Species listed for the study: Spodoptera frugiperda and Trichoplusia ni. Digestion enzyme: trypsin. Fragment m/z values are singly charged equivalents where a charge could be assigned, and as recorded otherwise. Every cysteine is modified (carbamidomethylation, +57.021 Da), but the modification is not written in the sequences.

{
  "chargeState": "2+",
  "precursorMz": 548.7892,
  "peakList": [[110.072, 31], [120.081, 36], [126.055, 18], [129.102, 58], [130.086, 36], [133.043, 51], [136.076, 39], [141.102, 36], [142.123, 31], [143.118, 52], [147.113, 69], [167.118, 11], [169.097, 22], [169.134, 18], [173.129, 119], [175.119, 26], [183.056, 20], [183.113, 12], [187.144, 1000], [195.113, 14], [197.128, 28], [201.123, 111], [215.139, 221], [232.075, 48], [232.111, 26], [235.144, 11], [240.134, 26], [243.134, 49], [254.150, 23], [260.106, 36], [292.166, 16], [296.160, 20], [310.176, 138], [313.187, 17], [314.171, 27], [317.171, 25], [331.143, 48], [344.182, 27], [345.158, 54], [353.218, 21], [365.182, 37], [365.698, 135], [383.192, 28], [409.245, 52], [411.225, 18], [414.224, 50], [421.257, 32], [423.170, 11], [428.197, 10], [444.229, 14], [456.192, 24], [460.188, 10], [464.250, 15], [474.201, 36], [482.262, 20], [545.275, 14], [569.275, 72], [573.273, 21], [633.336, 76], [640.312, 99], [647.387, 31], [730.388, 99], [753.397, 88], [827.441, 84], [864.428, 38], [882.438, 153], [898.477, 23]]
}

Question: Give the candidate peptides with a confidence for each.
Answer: TLELACVYK
Estimated confidence: 99%

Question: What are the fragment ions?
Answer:
y1 147.113
y2 310.176
y3 409.245
y4 569.275
y5 640.312
y6 753.397
y7 882.438
b2 215.139
b3 344.182
y1-H2O 129.102
y1-NH3 130.086
y2-H2O 292.166
y7-H2O 864.428
b2-H2O 197.128
a2 187.144
internal AC 232.075
internal CV-CO 232.111
internal LE 243.134
internal CV 260.106
internal ELA-H2O 296.160
internal ELA 314.171
internal ACV 331.143
internal LAC 345.158
internal CVY 423.170
internal LACV 444.229
internal ELAC 474.201
imm. C(cam) 133.043
imm. Y 136.076

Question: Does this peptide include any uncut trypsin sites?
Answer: No.

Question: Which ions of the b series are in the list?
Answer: b2 and b3.

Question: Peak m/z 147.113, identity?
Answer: The signal at m/z 147.113 is annotated y1: the last residue (K), charge 1+.